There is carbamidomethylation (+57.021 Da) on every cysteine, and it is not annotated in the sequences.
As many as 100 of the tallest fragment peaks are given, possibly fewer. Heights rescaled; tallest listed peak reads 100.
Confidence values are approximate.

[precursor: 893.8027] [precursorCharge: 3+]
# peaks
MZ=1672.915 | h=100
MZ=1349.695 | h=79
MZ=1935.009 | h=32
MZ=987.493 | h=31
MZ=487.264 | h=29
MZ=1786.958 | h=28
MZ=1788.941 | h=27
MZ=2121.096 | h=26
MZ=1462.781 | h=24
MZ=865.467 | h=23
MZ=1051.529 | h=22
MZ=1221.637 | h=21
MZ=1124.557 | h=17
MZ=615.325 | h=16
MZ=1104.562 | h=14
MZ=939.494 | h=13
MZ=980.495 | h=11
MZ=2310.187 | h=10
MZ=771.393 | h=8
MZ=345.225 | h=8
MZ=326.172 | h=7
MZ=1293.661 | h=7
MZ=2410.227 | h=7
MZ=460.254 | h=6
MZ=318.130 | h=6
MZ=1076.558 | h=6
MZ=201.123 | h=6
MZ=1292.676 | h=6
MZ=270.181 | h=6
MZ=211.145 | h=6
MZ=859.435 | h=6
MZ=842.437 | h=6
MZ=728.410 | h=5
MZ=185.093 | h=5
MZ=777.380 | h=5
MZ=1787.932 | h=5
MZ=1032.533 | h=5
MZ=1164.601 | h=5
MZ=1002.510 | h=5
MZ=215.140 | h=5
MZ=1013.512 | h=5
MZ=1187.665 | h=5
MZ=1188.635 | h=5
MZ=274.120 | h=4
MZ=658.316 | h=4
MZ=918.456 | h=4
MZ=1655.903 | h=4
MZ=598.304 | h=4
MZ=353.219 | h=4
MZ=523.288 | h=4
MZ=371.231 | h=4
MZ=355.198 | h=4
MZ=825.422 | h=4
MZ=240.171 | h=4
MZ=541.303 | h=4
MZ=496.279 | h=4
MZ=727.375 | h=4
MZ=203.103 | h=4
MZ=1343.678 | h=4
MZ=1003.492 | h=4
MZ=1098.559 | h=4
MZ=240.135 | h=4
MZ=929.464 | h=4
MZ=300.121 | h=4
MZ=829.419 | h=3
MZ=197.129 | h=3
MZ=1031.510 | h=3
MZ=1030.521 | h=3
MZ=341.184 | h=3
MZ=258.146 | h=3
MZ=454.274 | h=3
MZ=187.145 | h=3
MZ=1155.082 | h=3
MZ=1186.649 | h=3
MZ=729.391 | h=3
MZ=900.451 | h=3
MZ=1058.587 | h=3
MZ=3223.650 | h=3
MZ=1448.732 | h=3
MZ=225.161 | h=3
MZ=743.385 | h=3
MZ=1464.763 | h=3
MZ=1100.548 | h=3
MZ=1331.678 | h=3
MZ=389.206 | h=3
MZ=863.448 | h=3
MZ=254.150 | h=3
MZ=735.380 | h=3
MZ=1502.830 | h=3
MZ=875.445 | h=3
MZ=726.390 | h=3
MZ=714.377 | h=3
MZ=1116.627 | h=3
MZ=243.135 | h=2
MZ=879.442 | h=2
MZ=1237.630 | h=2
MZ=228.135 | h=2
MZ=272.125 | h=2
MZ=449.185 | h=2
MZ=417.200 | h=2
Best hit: LGVTTSWFDPLIGAGIADHIQPNTR
Estimated probability: 99%
Modifications: none; Molecular formula: C121H187N33O36; Precursor error: +1.7 ppm; Explained intensity: 60%; Cleavages seen: 18 of 24; Protein: cysteine-S-conjugate beta-lyase (metC, A0A7H8UD69); Position in protein: 125-149; Observed mass: 2678.386 Da; Residues whose order the peaks leave open: L1-V3, P10-L11, P22-R25
Marked peaks: 185.093 internal TT-H2O, 201.123 internal VT, 203.103 internal TT, 211.145 internal PL, 240.135 internal GVT-H2O, 258.146 internal GVT, 270.181 b3, 274.120 internal SW, 326.172 internal DPL, 353.219 b4-H2O, 371.231 b4, 389.206 internal VTTS, 449.185 internal WFD, 454.274 b5-H2O, 487.264 y4, 541.303 b6-H2O, 598.304 y5-NH3, 615.325 y5, 727.375 b7-H2O, 728.410 y6, 865.467 y7, 980.495 y8, 1051.529 y9, 1104.562 y20 2+, 1155.082 y21 2+, 1164.601 y10, 1221.637 y11, 1292.676 y12, 1331.678 y13-H2O, 1349.695 y13, 1462.781 y14, 1655.903 y16-NH3, 1672.915 y16, 1787.932 y17, 1935.009 y18, 2121.096 y19, 2410.227 y22

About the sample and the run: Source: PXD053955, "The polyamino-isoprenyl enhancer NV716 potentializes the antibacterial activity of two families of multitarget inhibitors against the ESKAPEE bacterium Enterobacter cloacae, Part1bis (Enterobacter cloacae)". This sample is of Enterobacter cloacae origin. Experimental condition: strain: ATCC 23355; material: cell lysate; extract: streptavidin enrichment of click-labelled proteins. Peptides were produced with trypsin as the protease. For these measurements the instrument was Q Exactive Plus. Fragment m/z values are singly charged equivalents where a charge could be assigned, and as recorded otherwise.